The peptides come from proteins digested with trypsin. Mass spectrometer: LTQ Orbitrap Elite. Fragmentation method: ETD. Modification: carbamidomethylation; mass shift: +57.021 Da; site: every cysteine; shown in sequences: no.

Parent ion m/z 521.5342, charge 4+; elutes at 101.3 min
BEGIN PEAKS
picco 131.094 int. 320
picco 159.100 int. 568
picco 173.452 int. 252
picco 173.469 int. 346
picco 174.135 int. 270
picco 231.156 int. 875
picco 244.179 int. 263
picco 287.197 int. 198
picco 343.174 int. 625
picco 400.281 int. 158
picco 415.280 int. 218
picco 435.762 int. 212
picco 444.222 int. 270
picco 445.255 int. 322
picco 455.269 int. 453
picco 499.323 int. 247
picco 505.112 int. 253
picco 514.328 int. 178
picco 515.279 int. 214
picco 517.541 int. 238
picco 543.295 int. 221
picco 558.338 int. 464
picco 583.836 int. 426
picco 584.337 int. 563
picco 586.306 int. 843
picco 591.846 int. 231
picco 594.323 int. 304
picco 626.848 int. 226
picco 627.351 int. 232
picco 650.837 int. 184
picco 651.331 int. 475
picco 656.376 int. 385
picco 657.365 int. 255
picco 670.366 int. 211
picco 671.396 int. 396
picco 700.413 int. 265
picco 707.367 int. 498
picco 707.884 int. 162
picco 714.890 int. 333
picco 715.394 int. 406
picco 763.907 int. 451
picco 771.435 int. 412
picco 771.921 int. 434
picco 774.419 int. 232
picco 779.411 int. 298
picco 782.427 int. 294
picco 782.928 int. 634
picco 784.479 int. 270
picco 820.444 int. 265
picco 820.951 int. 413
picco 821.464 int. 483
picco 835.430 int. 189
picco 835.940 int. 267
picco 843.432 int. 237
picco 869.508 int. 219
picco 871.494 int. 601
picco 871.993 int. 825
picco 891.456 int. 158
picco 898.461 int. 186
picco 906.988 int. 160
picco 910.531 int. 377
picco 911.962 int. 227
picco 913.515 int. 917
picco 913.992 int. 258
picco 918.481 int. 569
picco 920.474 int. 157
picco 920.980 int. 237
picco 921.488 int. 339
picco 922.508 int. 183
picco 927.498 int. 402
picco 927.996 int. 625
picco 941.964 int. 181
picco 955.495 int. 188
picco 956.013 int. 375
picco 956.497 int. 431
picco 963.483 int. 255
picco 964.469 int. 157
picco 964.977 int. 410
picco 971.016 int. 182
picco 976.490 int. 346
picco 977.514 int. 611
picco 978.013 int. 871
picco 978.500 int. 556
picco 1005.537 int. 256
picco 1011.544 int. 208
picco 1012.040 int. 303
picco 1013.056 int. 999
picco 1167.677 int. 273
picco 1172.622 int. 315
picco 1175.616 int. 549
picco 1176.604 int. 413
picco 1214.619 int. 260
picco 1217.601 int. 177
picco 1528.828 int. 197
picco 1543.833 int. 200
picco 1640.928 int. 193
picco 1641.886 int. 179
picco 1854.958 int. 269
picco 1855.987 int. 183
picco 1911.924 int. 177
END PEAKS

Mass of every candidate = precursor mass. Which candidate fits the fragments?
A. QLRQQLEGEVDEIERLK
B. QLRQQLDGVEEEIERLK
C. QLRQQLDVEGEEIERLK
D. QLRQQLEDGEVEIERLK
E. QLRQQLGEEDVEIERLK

D fits best. The number of matched c and z ions is 14 for A, 13 for B, 12 for C, 17 for D and 14 for E.

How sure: firm, 99%
Matched peaks: z1 (131.094), z2 (244.179), z3 (400.281), c3 (415.280), z7++ (435.762), c9++ (543.295), z10++ (586.306), z11++ (650.837), c5 (671.396), z12++ (707.367), z6 (771.435), c6 (784.479), z14++ (835.430), z14++ M+1 (835.940), c7 (913.515), c15++ (920.980), c15++ M+1 (921.488), c16++ (977.514), c16++ M+1 (978.013), z10+H (1172.622), c10 (1214.619)